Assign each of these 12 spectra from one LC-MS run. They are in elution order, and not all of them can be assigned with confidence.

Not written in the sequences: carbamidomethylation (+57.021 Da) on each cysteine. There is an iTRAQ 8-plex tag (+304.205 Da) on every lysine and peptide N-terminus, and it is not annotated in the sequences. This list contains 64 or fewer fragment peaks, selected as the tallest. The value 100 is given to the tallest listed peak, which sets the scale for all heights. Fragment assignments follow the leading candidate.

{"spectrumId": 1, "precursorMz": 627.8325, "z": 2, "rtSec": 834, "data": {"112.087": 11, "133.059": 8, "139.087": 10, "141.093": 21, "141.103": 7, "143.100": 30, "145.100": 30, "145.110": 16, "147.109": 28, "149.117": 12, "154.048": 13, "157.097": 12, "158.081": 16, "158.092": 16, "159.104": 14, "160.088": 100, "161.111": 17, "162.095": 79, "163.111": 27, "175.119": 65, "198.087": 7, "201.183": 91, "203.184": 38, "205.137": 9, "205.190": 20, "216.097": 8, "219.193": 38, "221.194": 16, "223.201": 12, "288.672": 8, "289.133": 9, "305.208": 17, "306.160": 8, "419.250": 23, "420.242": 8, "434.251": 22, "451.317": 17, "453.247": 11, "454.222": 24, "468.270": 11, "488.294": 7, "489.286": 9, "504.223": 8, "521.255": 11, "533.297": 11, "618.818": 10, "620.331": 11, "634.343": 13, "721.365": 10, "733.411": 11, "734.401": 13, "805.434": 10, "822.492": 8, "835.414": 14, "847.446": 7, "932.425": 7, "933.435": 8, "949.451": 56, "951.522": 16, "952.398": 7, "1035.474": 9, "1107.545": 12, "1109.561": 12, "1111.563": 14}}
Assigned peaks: y1 = 175.119 | y2 = 306.160 | y4 = 521.255 | y6 = 721.365 | y7 = 835.414 | b1 = 419.250 | b2 = 533.297 | b3 = 634.343 | b4 = 733.411 | b5 = 847.446 | y1-NH3 = 158.092 | y2-NH3 = 289.133 | y4-NH3 = 504.223 | prec-NH3^2+ = 618.818 | imm(R-NH3) = 112.087
ID: NNTVNTMR picked at isotope +1
Est. probability: 0.99
Could also be: none close
Measured neutral mass: 1253.650 Da (M+1 peak)

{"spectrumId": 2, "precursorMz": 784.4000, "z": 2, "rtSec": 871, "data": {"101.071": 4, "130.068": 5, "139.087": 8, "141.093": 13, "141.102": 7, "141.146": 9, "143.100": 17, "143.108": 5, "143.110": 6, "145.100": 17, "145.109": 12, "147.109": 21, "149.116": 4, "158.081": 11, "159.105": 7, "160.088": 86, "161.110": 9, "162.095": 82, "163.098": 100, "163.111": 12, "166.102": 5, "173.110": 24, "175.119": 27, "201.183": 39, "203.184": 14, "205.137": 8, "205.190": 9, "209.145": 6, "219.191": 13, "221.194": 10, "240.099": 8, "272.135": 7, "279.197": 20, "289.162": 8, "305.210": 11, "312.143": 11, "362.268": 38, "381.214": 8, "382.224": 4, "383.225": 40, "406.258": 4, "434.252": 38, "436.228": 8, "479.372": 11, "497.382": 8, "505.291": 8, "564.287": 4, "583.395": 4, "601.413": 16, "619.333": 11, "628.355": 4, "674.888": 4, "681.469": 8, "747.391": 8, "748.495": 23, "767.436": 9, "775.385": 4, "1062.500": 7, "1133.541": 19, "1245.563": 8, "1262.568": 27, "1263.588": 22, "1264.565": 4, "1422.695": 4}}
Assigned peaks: y1 = 175.119 | y2 = 289.162 | y3 = 436.228 | y4 = 564.287 | y8 = 1062.500 | y9 = 1133.541 | b1 = 434.252 | b2 = 505.291 | b3 = 619.333 | b4 = 747.391 | y2-NH3 = 272.135 | a1 = 406.258 | prec-NH3^2+ = 775.385 | imm(Q) = 101.071 | intact tag = 305.210
ID: EANQQQQFNR picked at isotope +1
Est. probability: 0.99
Could also be: none close
Protein's organism: Homo sapiens; Measured neutral mass: 1566.785 Da (M+1 peak)

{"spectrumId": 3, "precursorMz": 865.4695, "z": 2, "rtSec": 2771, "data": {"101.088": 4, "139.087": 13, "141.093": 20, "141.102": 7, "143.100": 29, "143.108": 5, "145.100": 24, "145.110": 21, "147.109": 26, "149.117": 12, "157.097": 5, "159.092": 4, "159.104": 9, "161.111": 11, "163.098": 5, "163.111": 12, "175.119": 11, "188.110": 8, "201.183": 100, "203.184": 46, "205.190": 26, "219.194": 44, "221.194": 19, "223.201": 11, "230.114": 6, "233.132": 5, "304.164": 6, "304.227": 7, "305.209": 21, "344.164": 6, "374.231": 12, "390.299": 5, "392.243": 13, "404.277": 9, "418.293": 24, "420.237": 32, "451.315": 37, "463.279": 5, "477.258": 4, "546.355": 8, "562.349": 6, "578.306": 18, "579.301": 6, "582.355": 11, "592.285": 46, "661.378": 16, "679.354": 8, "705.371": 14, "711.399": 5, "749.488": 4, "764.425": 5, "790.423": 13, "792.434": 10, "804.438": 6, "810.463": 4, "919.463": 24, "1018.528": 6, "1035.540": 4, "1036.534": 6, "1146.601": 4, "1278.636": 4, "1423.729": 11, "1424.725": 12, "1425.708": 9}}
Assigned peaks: y1 = 451.315 | y3 = 711.399 | y4 = 810.463 | b1 = 420.237 | b2 = 477.258 | b3 = 592.285 | b4 = 705.371 | b5 = 804.438 | b6 = 919.463 | b7 = 1018.528 | y2-H2O = 562.349 | a1 = 392.243 | intact tag = 305.209
ID: DGDIVDVMEK picked at isotope +1
Est. probability: 0.99
Could also be: none close
Protein's organism: Homo sapiens; Measured neutral mass: 1728.924 Da (M+1 peak)

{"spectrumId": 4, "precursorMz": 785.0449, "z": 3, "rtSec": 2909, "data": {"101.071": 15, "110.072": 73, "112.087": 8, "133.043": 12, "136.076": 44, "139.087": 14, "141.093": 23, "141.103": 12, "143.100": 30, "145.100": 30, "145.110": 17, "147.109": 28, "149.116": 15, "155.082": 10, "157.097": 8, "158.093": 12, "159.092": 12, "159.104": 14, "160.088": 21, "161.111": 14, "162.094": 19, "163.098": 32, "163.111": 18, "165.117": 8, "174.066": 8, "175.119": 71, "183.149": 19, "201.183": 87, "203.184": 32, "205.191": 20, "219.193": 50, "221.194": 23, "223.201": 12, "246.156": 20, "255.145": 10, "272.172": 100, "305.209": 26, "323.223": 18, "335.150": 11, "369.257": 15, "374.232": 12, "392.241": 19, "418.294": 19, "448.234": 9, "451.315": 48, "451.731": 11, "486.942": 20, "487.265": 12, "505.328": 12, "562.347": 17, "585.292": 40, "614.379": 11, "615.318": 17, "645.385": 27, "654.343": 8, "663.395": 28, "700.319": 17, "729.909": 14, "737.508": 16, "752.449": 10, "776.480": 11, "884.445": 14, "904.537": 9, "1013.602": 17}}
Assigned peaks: y1 = 175.119 | y2 = 335.150 | y3 = 448.234 | y4 = 585.292 | y5 = 700.319 | y7 = 884.445 | b1 = 392.241 | b2 = 505.328 | b3 = 562.347 | b4 = 663.395 | b5 = 776.480 | b6 = 904.537 | y1-NH3 = 158.093 | b4-H2O = 645.385 | imm(Q) = 101.071 | imm(H) = 110.072 | imm(R-NH3) = 112.087 | imm(C(cam)) = 133.043
ID: SLGTIQQCCDAIDHLCR picked at isotope +2
Est. probability: 0.98
Could also be: none close
Protein's organism: Homo sapiens; Measured neutral mass: 2352.113 Da (M+2 peak)

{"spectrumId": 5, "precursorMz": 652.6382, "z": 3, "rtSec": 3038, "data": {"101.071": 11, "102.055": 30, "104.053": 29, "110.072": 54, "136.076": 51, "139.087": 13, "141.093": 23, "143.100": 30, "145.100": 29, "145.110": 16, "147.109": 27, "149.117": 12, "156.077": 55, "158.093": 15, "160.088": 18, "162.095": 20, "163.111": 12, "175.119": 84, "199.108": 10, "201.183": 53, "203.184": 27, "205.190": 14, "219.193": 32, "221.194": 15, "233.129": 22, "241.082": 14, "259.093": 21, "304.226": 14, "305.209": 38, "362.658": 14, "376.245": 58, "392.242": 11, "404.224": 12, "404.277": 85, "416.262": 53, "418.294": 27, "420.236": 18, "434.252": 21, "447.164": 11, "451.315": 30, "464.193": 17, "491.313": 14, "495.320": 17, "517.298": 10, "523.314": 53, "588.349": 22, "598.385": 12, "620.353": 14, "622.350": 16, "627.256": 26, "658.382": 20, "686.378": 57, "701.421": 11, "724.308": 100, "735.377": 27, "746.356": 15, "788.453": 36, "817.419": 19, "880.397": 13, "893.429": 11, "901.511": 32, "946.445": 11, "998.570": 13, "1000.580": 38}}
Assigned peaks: y1 = 175.119 | y3 = 464.193 | y4 = 627.256 | y5 = 724.308 | y5^2+ = 362.658 | y7 = 880.397 | b1 = 376.245 | b2 = 523.314 | b3 = 686.378 | b4 = 817.419 | y1-NH3 = 158.093 | y3-NH3 = 447.164 | a2 = 495.320 | a3 = 658.382 | imm(E) = 102.055 | imm(M) = 104.053 | imm(Y) = 136.076
ID: AFYMEEGVPYCER picked at isotope +1
Est. probability: 0.99
Could also be: none close
Protein's organism: Homo sapiens; Measured neutral mass: 1954.893 Da (M+1 peak)

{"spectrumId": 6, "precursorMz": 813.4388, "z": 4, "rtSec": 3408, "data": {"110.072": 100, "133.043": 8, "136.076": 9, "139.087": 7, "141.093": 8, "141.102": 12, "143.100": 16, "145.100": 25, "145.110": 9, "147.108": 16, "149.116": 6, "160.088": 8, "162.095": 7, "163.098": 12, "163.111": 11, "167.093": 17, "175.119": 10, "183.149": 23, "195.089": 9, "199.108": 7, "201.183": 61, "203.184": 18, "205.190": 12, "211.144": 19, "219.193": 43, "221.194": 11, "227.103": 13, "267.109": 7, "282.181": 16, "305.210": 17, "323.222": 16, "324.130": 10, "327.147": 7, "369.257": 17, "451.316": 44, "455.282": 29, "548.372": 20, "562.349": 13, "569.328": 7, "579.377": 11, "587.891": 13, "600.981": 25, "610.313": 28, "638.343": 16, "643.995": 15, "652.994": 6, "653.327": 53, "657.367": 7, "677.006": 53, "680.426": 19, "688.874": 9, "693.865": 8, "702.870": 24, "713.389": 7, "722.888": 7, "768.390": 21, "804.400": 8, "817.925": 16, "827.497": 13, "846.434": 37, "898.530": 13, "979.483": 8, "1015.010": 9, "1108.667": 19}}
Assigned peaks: y1 = 451.316 | y2 = 579.377 | y3 = 680.426 | y4 = 827.497 | y5 = 898.530 | y7 = 1108.667 | b1^2+ = 369.257 | b3^2+ = 455.282 | b7^2+ = 702.870 | b8^2+ = 768.390 | b9^2+ = 817.925 | b10^2+ = 846.434 | b11^3+ = 610.313 | b12^2+ = 979.483 | b12^3+ = 653.327 | b13^2+ = 1015.010 | b13^3+ = 677.006 | y2-NH3 = 562.349 | b7-H2O^2+ = 693.865 | internal-GH-CO = 167.093 | internal-LP-CO = 183.149 | internal-GH = 195.089 | internal-LP = 211.144 | internal-HE = 267.109 | internal-ALP = 282.181 | internal-GHE = 324.130 | imm(H) = 110.072 | imm(C(cam)) = 133.043 | intact tag = 305.210
ID: KGDTFSCMVGHEALPLAFTQK picked at isotope +1
Est. probability: 0.99
Could also be: none close
Protein's organism: Homo sapiens; Measured neutral mass: 3249.726 Da (M+1 peak)

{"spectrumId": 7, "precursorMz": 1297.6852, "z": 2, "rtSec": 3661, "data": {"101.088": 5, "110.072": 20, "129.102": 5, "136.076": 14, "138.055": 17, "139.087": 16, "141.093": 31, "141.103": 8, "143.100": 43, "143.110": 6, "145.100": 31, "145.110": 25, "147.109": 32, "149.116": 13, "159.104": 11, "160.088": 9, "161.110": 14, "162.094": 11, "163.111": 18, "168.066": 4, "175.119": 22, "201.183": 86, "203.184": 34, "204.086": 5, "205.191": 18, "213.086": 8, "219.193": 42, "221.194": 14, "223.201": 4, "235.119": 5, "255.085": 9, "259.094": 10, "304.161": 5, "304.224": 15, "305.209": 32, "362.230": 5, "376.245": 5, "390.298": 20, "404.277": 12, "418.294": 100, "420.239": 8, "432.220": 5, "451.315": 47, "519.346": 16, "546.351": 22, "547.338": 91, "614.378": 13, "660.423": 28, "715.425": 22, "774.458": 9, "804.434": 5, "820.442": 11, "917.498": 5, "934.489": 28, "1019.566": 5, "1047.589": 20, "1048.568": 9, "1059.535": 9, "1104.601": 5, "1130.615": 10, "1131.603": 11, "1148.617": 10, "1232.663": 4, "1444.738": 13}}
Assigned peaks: y1 = 451.315 | y2 = 614.378 | y3 = 715.425 | y5 = 917.498 | y7 = 1131.603 | y8 = 1232.663 | y10 = 1444.738 | b1 = 418.294 | b2 = 547.338 | b3 = 660.423 | b4 = 820.442 | b5 = 934.489 | b6 = 1047.589 | b7 = 1148.617 | b7-H2O = 1130.615 | a1 = 390.298 | a2 = 519.346 | imm(Y) = 136.076 | intact tag = 305.209
ID: LEICNLTPDTLTSDTYK picked at isotope +2
Est. probability: 0.99
Could also be: none close
Protein's organism: Homo sapiens; Measured neutral mass: 2593.356 Da (M+2 peak)

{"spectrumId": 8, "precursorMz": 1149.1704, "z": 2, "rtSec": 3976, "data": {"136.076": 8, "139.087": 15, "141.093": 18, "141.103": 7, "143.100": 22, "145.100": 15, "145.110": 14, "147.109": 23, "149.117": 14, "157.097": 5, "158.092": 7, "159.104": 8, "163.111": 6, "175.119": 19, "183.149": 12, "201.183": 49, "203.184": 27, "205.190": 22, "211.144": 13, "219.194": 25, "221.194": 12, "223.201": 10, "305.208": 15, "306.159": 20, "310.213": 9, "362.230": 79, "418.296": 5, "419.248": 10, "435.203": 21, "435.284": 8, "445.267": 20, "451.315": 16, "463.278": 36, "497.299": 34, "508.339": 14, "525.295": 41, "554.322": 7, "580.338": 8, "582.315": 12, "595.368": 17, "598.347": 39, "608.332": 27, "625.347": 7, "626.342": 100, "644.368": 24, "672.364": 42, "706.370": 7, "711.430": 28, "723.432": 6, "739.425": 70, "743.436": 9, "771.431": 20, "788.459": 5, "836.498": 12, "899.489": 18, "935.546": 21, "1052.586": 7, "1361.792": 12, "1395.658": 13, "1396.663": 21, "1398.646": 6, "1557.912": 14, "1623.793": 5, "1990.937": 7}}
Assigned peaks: y1 = 451.315 | y2 = 508.339 | y3 = 595.368 | y4 = 723.432 | y7 = 1052.586 | y10 = 1361.792 | y12 = 1557.912 | b1 = 362.230 | b2 = 463.278 | b3 = 626.342 | b4 = 739.425 | b6 = 935.546 | b2-H2O = 445.267 | b3-H2O = 608.332 | a2 = 435.284 | a3 = 598.347 | a4 = 711.430 | internal-IP-CO = 183.149 | internal-IP = 211.144 | internal-IPV = 310.213 | imm(Y) = 136.076
ID: GTYIPVPIVSELQSGK picked at isotope +1
Est. probability: 0.99
Could also be: none close
Protein's organism: Homo sapiens; Measured neutral mass: 2296.326 Da (M+1 peak)

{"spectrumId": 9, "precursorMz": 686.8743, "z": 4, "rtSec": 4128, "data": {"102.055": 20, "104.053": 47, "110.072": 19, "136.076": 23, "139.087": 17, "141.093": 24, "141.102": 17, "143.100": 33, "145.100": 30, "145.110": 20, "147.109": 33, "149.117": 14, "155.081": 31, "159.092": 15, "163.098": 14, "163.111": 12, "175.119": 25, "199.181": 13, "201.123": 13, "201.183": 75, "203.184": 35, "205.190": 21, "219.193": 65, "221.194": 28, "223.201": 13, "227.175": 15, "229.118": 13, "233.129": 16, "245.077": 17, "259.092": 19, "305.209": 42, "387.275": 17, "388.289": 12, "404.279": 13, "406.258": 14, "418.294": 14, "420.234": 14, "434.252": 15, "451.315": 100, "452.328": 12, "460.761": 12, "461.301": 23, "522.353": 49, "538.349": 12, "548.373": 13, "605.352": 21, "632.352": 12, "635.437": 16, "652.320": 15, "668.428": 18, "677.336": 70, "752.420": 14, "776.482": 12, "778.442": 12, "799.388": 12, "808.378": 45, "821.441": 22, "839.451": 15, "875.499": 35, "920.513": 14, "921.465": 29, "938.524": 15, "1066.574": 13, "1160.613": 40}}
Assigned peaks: y1 = 175.119 | y3 = 387.275 | y6 = 778.442 | y7 = 875.499 | y10 = 1160.613 | b1 = 434.252 | b4 = 677.336 | b5 = 808.378 | b6 = 921.465 | a1 = 406.258 | imm(E) = 102.055 | imm(M) = 104.053 | imm(Y) = 136.076
ID: EGADMLMVKPGMPYLDIVR picked at isotope +1
Est. probability: 0.99
Could also be: none close
Protein's organism: Homo sapiens; Measured neutral mass: 2743.468 Da (M+1 peak)

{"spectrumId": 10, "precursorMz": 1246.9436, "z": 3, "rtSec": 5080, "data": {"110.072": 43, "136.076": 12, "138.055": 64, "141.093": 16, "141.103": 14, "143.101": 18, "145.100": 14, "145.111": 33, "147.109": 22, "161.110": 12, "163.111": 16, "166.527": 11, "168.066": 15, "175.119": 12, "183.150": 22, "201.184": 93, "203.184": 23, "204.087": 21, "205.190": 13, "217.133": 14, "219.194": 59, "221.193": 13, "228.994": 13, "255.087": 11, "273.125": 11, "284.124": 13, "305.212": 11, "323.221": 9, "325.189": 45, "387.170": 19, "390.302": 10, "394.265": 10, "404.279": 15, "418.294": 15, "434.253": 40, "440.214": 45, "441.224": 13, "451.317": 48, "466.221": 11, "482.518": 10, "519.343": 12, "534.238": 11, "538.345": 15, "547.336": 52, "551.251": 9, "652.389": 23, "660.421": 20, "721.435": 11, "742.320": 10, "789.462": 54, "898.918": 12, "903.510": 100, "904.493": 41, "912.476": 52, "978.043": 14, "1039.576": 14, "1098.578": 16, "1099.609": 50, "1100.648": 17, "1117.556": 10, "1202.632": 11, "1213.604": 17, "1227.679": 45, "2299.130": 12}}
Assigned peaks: y1 = 451.317 | y2 = 538.345 | y3 = 652.389 | y5 = 912.476 | y7 = 1098.578 | y8 = 1213.604 | b1 = 434.253 | b2 = 547.336 | b3 = 660.421 | b4 = 789.462 | b5 = 903.510 | b7 = 1099.609 | b8 = 1227.679 | a2 = 519.343 | internal-ENPV = 440.214 | imm(Y) = 136.076 | intact tag = 305.212
ID: ELLENPVQPINDMSYFGCLDSVMENSK picked at isotope +1
Est. probability: 0.65
Could also be: ELLENPVQPIN[Deamidated]DMSYFGCLDSVMENSK [0.30]
Deamidation and a 13C precursor both add about 1 Da.
Protein's organism: Homo sapiens; Measured neutral mass: 3737.809 Da (M+1 peak)

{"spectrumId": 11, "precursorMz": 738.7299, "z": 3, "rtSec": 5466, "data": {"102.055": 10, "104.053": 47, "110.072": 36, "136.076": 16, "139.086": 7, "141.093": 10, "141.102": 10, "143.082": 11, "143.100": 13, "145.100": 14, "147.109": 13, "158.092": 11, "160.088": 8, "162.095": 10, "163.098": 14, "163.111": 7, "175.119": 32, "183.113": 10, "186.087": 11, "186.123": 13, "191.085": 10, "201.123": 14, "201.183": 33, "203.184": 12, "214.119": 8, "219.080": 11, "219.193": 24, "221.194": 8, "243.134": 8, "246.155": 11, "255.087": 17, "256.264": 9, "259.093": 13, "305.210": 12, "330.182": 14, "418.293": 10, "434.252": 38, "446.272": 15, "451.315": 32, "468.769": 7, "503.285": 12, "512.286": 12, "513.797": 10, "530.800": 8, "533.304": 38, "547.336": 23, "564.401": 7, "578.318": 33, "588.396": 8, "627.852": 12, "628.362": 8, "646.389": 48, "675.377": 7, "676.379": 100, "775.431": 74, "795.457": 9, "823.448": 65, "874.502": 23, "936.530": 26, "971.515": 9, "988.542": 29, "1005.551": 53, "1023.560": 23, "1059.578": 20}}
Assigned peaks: y1 = 175.119 | y2 = 246.155 | y4 = 446.272 | y5 = 533.304 | y6 = 646.389 | y7 = 775.431 | y8 = 874.502 | y9 = 988.542 | y10 = 1059.578 | b1 = 434.252 | b2 = 547.336 | b3 = 676.379 | b4 = 823.448 | b5 = 936.530 | b6 = 1023.560 | y1-NH3 = 158.092 | y9-NH3 = 971.515 | b6-H2O = 1005.551 | a4 = 795.457 | internal-LS-H2O = 183.113 | internal-AN = 186.087 | internal-NV-CO = 186.123 | internal-SM-CO = 191.085 | internal-LS = 201.123 | internal-NV = 214.119 | internal-SM = 219.080 | internal-LE = 243.134 | internal-LEFL = 503.285 | imm(E) = 102.055 | imm(M) = 104.053
ID: ELEFLSMANVELSSLAR picked at isotope +1
Est. probability: 0.99
Could also be: none close
Protein's organism: Homo sapiens; Measured neutral mass: 2213.168 Da (M+1 peak)

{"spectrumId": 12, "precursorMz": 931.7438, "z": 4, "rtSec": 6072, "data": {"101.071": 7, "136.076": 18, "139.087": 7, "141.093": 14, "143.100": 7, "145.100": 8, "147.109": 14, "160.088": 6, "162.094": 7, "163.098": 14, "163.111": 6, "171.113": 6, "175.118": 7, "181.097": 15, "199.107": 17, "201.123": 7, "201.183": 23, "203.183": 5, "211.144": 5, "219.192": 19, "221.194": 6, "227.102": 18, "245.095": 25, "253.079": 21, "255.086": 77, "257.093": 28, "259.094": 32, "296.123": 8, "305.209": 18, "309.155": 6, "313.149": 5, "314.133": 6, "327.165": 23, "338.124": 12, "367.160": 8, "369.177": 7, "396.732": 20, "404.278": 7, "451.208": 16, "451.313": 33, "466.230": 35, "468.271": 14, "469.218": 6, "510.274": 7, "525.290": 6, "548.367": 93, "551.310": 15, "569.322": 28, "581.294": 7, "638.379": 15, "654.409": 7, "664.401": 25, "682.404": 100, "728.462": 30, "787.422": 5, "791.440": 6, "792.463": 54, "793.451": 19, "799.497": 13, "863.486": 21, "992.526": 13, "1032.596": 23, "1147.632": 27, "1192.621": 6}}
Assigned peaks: y1 = 451.313 | y2 = 548.367 | y4 = 792.463 | y4^2+ = 396.732 | y5 = 863.486 | y6 = 992.526 | b1 = 468.271 | b2 = 569.322 | b3 = 682.404 | b7 = 1032.596 | b8 = 1147.632 | y4-CH4SO = 728.462 | y5-CH4SO = 799.497 | b2-H2O = 551.310 | b3-H2O = 664.401 | a3 = 654.409 | internal-PT-CO = 171.113 | internal-PT-H2O = 181.097 | internal-PT = 199.107 | internal-SL = 201.123 | internal-LP = 211.144 | internal-PE = 227.102 | internal-PM[Oxidation] = 245.095 | internal-DPT-H2O = 296.123 | internal-PTQ-H2O = 309.155 | internal-DPT = 314.133 | internal-PTQ = 327.165 | internal-PGVD = 369.177 | internal-PPGVD = 466.230 | imm(Q) = 101.071 | imm(Y) = 136.076 | intact tag = 305.209
ID: YTLPPGVDPTQVSSSLSPEGTLTVEAPM[Oxidation]PK picked at isotope +1
Est. probability: 0.55
Could also be: YTLPPGVDPTQVSSSLSPEGTLTVEAP[Oxidation]MPK picked at isotope +1 [0.25]; YTLPPGVDPTQ[Deamidated]VSSSLSPEGTLTVEAPM[Oxidation]PK [0.10]
Protein's organism: Homo sapiens; Measured neutral mass: 3722.946 Da (M+1 peak)

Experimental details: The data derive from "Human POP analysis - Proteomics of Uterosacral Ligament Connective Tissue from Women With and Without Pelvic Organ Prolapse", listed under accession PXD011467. Taxonomy: Homo sapiens. The study looks for proteins that differ in uterosacral ligament connective tissue between women with pelvic organ prolapse and control women. Tissue from four prolapse patients and four controls was labelled with iTRAQ, and the labelled samples were pooled and analysed together; candidates were checked by western blot. Experimental condition: material: uterosacral ligament connective tissue. Protease used: trypsin. The mass spectrometer was Q Exactive.